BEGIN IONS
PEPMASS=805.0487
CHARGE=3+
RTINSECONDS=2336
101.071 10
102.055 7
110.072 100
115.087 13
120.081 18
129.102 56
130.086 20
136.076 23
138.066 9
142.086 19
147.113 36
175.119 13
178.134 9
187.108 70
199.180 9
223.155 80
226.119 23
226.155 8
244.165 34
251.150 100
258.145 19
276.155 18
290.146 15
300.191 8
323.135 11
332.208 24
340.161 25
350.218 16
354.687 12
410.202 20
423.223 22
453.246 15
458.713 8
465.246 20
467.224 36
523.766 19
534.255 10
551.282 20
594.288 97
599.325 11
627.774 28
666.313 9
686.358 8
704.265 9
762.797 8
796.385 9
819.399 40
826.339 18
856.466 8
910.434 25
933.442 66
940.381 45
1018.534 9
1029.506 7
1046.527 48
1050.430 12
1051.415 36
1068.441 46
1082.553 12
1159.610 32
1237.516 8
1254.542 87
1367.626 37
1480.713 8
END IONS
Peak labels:
Imm-Q	101.071
Imm-E	102.055
Imm-H	110.072
Imm-F	120.081
y1-H2O	129.102
y1-NH3	130.086
y1	147.113
a2	223.155
int. PQ	226.119
b2	251.150
y2-H2O	258.145
y2	276.155
int. IK(+58.01)	300.191
b3-H2O	332.208
int. PQN	340.161
b3	350.218
b7 2+	410.202
y3	423.223
int. PQNL	453.246
b8-NH3 2+	458.713
b4	465.246
b8 2+	467.224
b9 2+	523.766
y4-NH3	534.255
y4	551.282
b5	594.288
y9 2+	627.774
y5	666.313
b7	819.399
y6	826.339
y14 2+	910.434
b8	933.442
y7	940.381
a9	1018.534
b9-NH3	1029.506
b9	1046.527
y8-H2O	1050.430
y8-NH3	1051.415
y8	1068.441
b10	1159.610
y9-NH3	1237.516
y9	1254.542
y10	1367.626
y11	1480.713
Putative peptide: HLVDEPQNLIK(+58.01)QNC(+57.02)DQFEK (0.75); alternatively none of these (0.25)
Neutral mass: 2412.124 Da

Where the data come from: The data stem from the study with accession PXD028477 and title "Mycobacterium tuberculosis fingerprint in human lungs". The study covers Homo sapiens and Mycobacterium tuberculosis H37Rv. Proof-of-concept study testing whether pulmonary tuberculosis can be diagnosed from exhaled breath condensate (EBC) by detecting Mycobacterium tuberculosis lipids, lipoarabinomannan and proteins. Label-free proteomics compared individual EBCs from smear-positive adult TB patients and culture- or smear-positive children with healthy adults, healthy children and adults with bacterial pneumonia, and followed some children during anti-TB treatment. The protease here was trypsin. Mass spectrometer used: Q Exactive HF-X.